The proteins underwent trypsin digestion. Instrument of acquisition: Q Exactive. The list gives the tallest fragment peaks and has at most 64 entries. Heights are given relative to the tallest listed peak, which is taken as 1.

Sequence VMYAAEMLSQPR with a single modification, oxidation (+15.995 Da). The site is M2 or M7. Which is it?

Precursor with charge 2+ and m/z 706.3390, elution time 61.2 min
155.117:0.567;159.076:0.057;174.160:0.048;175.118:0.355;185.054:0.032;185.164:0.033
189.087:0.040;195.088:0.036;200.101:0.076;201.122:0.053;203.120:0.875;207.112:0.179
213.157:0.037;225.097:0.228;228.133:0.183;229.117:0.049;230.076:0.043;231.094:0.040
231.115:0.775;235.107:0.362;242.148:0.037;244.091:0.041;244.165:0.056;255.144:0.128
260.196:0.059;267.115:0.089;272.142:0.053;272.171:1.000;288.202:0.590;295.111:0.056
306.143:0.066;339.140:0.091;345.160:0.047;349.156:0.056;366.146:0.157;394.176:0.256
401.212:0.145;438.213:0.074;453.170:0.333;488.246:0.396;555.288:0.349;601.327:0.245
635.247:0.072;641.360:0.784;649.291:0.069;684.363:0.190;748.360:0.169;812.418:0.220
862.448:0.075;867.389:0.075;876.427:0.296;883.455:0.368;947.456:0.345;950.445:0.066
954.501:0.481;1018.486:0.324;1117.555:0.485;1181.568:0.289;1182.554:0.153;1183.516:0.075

A fit to b2 at 231.115, y8 at 947.456 and y9 at 1018.486 is obtained with M7 and not with M2. Modification site M7, peptide VMYAAEM(+15.99)LSQPR.

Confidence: 99%
Identified fragments:
| m/z | ion |
|---|---|
| 272.17 | y2 |
| 203.12 | a2 |
| 231.12 | b2 |
| 1117.56 | y10-CH4SO |
| 954.50 | y9-CH4SO |
| 883.46 | y8-CH4SO |
| 175.12 | y1 |
| 947.46 | y8 |
| 1018.49 | y9 |
| 876.43 | y7 |
| 1181.57 | y10 |
| 394.18 | b3 |
| 812.42 | y7-CH4SO |
| 366.15 | MYA internal |
| 255.14 | y2-NH3 |
| 306.14 | YAA internal |